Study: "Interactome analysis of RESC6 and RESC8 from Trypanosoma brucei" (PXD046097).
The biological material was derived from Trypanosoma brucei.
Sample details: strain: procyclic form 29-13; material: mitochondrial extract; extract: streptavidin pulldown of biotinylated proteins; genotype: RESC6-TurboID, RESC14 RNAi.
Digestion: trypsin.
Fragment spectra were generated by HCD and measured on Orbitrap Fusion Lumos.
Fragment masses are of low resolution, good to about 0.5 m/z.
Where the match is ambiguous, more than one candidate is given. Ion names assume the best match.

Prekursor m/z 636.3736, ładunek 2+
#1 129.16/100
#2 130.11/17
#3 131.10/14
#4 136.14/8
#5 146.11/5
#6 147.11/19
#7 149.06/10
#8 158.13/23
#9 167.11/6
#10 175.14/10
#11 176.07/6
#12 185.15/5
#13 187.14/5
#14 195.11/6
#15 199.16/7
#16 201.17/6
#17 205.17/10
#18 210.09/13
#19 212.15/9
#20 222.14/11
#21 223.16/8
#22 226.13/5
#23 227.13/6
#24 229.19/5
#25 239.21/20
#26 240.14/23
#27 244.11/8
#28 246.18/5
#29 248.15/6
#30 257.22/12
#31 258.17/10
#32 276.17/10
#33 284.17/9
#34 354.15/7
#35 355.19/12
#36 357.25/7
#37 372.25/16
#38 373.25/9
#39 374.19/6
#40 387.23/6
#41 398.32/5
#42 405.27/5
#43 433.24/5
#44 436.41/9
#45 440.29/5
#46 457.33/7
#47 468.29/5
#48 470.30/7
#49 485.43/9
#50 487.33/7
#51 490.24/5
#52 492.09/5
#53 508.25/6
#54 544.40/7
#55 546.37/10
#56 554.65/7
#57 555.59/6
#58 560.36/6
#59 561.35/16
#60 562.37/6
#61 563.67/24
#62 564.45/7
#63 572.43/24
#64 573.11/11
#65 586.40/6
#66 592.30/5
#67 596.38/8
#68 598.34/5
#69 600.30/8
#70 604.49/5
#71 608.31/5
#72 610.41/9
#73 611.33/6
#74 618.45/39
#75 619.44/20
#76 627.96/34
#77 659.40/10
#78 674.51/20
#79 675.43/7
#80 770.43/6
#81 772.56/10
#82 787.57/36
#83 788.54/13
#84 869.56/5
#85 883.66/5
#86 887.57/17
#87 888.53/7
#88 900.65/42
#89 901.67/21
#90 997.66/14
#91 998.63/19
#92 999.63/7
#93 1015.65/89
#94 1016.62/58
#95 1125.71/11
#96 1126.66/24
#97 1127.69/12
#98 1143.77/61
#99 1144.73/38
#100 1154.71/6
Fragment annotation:
y1 147.11
y2 276.17
y3 405.27
y4 561.35
y5 674.51
y6 787.57
y7 900.65
y8 1015.65
y9 1143.77
y9++ 572.43
b2 257.22
b3 372.25
b4 485.43
b5 598.34
b9 1125.71
y1-H2O 129.16
y3-H2O 387.23
y4-NH3 544.40
y6-NH3 770.43
y7-NH3 883.66
y8-H2O 997.66
y8-NH3 998.63
y9-NH3 1126.66
b2-H2O 239.21
b2-NH3 240.14
b3-NH3 355.19
b4-NH3 468.29
a2 229.19
a4 457.33
y4 M+1 562.37
y5 M+1 675.43
y6 M+1 788.54
y7 M+1 901.67
y8-NH3 M+1 999.63
y8 M+1 1016.62
y9-NH3 M+1 1127.69
y9 M+1 1144.73
Proposed peptide: KQDILLREEK [99%]
PTMs: none
Monoisotopic mass: 1270.7245 Da
Share of listed intensity explained: 58%
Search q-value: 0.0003
Source protein: Uncharacterized protein (Tb07.28B13.550, Q57WG6)
Organism: Trypanosoma brucei
Measured neutral mass: 1270.733 Da